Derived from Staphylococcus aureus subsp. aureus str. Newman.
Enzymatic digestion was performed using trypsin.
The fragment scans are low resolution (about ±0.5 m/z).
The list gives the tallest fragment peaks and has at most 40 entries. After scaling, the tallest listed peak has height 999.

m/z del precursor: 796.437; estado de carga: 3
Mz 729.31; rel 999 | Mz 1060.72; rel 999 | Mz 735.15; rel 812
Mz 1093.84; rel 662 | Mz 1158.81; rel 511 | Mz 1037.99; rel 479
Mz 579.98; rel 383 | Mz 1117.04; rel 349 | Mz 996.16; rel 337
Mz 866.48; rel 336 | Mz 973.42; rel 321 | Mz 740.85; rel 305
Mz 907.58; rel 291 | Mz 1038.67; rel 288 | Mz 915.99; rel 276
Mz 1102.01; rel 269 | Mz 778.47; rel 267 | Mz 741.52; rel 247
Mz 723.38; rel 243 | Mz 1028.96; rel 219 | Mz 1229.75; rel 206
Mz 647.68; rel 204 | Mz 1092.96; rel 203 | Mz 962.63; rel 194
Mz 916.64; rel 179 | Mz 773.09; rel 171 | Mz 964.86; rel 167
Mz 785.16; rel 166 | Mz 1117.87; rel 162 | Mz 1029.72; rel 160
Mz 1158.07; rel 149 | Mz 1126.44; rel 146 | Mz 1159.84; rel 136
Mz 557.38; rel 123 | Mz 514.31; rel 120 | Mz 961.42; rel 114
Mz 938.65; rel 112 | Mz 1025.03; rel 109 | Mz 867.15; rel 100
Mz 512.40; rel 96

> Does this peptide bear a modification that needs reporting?
Yep: a heavy SILAC label on K7, a heavy SILAC label on K11, a heavy SILAC label on K17 and a heavy SILAC label on K21.

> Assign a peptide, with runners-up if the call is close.
ALQEDVK[+8.0142]DGEK[+8.0142]PVNLSK[+8.0142]DEIK[+8.0142] (prob. 99%)

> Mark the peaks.
ion	m/z
y(4)+	512.40
b(14)+++	514.31
b(5)+	557.38
y(10)++	579.98
y(19)+++	735.15
y(13)++	740.85
y(20)+++	773.09
y(15)++	866.48
b(8)+	907.58
y(16)++	915.99
b(17)++	938.65
y(8)+	962.63
y(17)++	973.42
b(18)++	996.16
y(18)++	1037.99
b(19)++	1060.72
b(20)++	1117.04
y(10)+ or y(20)++	1158.81
b(11)+	1229.75

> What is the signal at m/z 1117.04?
You are looking at b(20)++ at m/z 1117.04, which corresponds to the first 20 residues (ALQEDVKDGEKPVNLSKDEI), charge 2+.